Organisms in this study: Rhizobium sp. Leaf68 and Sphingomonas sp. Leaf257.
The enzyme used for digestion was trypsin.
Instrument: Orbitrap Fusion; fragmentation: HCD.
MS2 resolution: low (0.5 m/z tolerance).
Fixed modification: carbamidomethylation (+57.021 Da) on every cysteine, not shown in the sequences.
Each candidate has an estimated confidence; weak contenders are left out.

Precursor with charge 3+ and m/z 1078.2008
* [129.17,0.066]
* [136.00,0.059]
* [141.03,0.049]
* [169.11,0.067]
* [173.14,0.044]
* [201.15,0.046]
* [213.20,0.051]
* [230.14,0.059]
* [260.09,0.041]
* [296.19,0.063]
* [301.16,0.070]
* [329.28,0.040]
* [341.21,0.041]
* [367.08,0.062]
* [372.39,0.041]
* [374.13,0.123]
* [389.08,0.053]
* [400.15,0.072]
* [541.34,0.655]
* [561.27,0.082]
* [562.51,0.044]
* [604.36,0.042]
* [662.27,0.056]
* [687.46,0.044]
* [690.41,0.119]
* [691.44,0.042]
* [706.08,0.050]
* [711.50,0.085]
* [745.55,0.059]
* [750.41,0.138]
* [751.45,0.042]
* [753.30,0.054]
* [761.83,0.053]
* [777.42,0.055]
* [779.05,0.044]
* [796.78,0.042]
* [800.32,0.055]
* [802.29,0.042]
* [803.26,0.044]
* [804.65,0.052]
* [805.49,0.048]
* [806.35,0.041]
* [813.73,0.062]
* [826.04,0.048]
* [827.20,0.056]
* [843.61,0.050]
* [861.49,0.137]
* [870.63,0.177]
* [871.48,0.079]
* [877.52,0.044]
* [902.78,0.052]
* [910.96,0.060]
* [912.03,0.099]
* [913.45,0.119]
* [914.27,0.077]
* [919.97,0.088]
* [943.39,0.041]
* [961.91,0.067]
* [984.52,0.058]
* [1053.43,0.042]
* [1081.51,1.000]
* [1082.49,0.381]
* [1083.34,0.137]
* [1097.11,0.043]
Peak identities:
136.00	imm. Y
260.09	b2
374.13	y3
541.34	y9++
561.27	b5
690.41	b6
691.44	b6 13C
711.50	b13-H2O++
750.41	y6
751.45	y6 13C
777.42	b7
861.49	b16-H2O++
870.63	b16++
913.45	y7
914.27	y7 13C
919.97	b17++
984.52	y8
1053.43	b9
1081.51	y9
1082.49	y9 13C
Top hit: MKETAESYLGETVTQAVITVPAYFNDAQR (confidence 90%)
Theoretical neutral mass: 3231.5758 Da
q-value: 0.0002
Measured neutral mass: 3231.581 Da
Order taken from the database: M1-K2, E3-A5, Y8-L9, G10-A16, I18-V20, F24-D26, A27-R29